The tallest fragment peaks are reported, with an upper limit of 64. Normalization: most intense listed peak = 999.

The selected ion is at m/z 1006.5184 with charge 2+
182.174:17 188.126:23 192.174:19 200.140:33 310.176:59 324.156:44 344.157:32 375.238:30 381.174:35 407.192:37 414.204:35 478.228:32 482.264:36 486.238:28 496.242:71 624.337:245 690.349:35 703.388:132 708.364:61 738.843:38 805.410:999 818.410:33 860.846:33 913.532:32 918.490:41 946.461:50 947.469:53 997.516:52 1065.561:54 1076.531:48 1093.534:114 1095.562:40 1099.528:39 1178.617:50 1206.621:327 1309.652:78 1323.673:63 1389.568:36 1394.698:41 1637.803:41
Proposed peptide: KFVNEAEQFIPPETAKY at M+1
Probability correct: 0.90
Could also be: none
Modified residues: none; Formula: C94H139N21O28; Explained intensity: 73%; Observed mass: 2011.022 Da (M+1 peak); Order not fixed by the main ion series: K1-V3, N4-E7, P12-E13, T14-A15, K16-Y17
Annotated peaks:
182.174 17 ?
188.126 23 ?
192.174 19 ?
200.140 33 int. AK
310.176 59 y2
324.156 44 int. PPE
344.157 32 ?
375.238 30 b3
381.174 35 ?
407.192 37 ?
414.204 35 ?
478.228 32 ?
482.264 36 y4
486.238 28 ?
496.242 71 int. PPETA
624.337 245 int. PPETAK
690.349 35 y6-H2O
703.388 132 ?
708.364 61 y6
738.843 38 ?
805.410 999 y7
818.410 33 b7
860.846 33 ?
913.532 32 ?
918.490 41 y8
946.461 50 b8
947.469 53 b8 isotope
997.516 52 prec-NH3++
1065.561 54 y9
1076.531 48 ?
1093.534 114 b9
1095.562 40 ?
1099.528 39 ?
1178.617 50 a10
1206.621 327 b10
1309.652 78 ?
1323.673 63 ?
1389.568 36 ?
1394.698 41 ?
1637.803 41 ?

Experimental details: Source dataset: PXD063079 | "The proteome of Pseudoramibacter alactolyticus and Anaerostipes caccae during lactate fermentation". Species listed for the study: Anaerostipes caccae and Pseudoramibacter alactolyticus. Recorded for this sample: material: cells; time: mid-exponential phase. Digestion protease: trypsin. Instrument and fragmentation method: Q Exactive, HCD.